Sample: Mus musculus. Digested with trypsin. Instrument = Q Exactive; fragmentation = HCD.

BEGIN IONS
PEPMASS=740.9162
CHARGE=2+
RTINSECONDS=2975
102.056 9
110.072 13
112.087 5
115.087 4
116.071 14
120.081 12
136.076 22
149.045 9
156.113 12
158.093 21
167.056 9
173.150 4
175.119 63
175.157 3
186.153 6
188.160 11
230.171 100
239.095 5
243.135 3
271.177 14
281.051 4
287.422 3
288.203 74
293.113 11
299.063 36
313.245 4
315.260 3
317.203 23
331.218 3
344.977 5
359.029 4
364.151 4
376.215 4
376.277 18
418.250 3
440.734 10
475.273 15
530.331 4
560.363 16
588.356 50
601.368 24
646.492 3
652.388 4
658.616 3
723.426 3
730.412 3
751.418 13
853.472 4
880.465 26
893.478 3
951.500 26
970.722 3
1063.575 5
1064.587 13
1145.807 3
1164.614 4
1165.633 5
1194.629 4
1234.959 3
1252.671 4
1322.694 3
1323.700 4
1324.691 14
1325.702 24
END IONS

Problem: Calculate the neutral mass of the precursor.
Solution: 1479.818 Da, where the mass equals 2 times (m/z − 1.00728).

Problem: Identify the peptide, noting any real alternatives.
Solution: (tmt)-STGIYEALELR
Probability correct: 99%

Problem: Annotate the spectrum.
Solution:
230.171	whole tag
288.203	y2
175.119	y1
588.356	b4
951.500	b7
880.465	b6
601.368	y5
317.203	b1
136.076	imm. Y
158.093	y1-17
560.363	a4
475.273	b3
271.177	y2-17
1064.587	b8
751.418	b5
293.113	int(YE)
102.056	imm. E
112.087	imm. R-17
1063.575	y9
364.151	int(YEA)
530.331	y4
730.412	y6
243.135	int(LE)
893.478	y7
723.426	a5
418.250	b2

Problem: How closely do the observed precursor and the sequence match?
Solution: The m/z calculates to 740.9141, so the error is +2.9 ppm.

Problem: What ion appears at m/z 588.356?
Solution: You are looking at b4 at m/z 588.356, which corresponds to the first 4 residues (STGI), charge 1+.

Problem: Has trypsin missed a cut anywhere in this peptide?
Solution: No site was missed.